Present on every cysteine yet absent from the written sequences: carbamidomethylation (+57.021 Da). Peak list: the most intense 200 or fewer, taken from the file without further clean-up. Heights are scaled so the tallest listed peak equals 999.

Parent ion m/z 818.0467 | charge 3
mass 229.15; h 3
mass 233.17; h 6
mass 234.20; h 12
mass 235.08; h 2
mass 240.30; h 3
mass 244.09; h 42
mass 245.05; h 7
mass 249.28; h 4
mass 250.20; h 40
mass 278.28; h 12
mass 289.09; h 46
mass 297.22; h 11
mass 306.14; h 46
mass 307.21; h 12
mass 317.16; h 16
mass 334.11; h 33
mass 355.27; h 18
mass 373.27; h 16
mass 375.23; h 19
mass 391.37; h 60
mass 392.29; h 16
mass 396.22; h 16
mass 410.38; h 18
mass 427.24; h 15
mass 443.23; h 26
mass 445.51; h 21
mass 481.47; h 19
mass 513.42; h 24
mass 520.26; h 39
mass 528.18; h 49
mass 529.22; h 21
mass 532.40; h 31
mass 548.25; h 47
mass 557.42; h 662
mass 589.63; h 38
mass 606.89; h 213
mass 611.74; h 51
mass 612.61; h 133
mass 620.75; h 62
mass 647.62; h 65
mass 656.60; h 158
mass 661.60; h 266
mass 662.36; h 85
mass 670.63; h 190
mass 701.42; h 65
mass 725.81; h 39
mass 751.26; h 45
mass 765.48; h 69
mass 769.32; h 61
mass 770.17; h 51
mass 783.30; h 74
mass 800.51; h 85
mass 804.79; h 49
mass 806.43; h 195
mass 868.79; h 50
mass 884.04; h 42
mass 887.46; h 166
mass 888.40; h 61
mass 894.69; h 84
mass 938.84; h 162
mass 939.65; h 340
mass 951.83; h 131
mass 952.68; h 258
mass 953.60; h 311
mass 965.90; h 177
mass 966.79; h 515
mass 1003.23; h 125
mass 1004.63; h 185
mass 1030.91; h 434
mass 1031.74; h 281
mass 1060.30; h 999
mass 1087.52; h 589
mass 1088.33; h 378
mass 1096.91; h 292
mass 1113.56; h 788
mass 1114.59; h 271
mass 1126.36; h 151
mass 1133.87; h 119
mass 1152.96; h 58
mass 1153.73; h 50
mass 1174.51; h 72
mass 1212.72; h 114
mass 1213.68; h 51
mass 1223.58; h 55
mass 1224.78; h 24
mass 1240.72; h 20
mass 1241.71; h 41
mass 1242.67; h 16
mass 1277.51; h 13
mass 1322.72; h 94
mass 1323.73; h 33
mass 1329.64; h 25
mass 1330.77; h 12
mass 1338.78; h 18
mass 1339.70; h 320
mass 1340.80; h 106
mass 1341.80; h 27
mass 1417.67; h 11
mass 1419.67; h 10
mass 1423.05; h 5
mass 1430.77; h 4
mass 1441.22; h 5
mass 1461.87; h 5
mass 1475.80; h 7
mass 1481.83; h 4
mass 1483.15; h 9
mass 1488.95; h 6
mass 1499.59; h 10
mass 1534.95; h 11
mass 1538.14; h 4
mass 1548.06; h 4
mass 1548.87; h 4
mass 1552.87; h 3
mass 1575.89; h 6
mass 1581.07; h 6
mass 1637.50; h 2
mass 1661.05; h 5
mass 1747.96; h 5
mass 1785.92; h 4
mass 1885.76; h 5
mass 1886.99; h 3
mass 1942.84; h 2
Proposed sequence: WFNTN(deam)YHYIVPEWDNVEPK [moderate, 75%] or WFN(deam)TNYHYIVPEWDNVEPK [very low, 20%]
Protein: 5-methyltetrahydropteroyltriglutamate--homocysteine methyltransferase (metE, A6QE38)
Taxon: Staphylococcus aureus
Neutral mass: 2451.118 Da
Peak assignments under the best match: y2 +PK at 244.09, y6 at 701.42, y7 +W at 887.46, y9 +PE at 1113.56, y9++ at 557.42, y10 +V at 1212.72, y10++ at 606.89, y14++ at 894.69, y15++ +N(deam) at 952.68, y16++ +T at 1003.23, y17++ +N at 1060.30, y18++ +F at 1133.87, b2 +WF at 334.11, b9 at 1240.72, b9++ at 620.75, b10 +V at 1339.70, b10++ at 670.63, b12++ +PE at 783.30, y9-H2O++ at 548.25, b4-NH3 at 532.40, b9-NH3 at 1223.58, b9-NH3++ at 612.61, b10-H2O++ at 661.60, a2 at 306.14, y7 isotope at 888.40, y9 isotope at 1114.59, y10 isotope at 1213.68, b10 isotope at 1340.80

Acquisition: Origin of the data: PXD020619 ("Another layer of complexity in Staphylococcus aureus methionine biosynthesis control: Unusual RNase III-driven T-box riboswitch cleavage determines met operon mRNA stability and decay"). In terms of species, the sample is from Staphylococcus aureus subsp. aureus str. Newman. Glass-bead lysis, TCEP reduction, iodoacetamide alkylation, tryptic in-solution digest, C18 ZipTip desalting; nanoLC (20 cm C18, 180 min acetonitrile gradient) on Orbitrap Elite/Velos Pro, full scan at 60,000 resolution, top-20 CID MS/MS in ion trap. Protein digestion was performed with trypsin. Fragment masses are of low resolution, good to about 0.5 m/z.